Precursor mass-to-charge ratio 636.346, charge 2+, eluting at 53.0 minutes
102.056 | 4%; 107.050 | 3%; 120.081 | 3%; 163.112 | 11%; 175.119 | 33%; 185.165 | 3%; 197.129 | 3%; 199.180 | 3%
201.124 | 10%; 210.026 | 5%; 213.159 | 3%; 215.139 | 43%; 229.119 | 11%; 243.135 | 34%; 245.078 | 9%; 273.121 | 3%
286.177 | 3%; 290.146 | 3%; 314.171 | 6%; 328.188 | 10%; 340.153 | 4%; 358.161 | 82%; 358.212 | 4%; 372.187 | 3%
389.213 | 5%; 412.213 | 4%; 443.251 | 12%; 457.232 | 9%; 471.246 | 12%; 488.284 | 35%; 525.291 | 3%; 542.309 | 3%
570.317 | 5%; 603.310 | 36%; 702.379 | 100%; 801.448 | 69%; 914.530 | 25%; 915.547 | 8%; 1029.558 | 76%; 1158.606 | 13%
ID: LEDLVVDVVDR - confident
Molecular formula: C55H94N14O20; Theoretical neutral mass: 1270.6769 Da; Bond coverage: 10 of 10; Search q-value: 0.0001; Measured neutral mass: 1270.677 Da
Annotated peaks: 175.119 = y1, 290.146 = y2, 389.213 = y3, 488.284 = y4, 603.310 = y5, 702.379 = y6, 801.448 = y7, 914.530 = y8, 1029.558 = y9, 1158.606 = y10, 243.135 = b2, 358.161 = b3, 471.246 = b4, 570.317 = b5, 273.121 = y2-NH3, 372.187 = y3-NH3, 340.153 = b3-H2O, 215.139 = a2, 443.251 = a4, 185.165 = LV-CO internal, 201.124 = DL-CO internal, 213.159 = LV internal, 229.119 = DL internal, 245.078 = ED internal, 314.171 = VVD internal, 328.188 = DLV internal, 457.232 = EDLV internal, 102.056 = imm E

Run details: Enzyme: trypsin. Note that the data were acquired on Q Exactive with HCD fragmentation.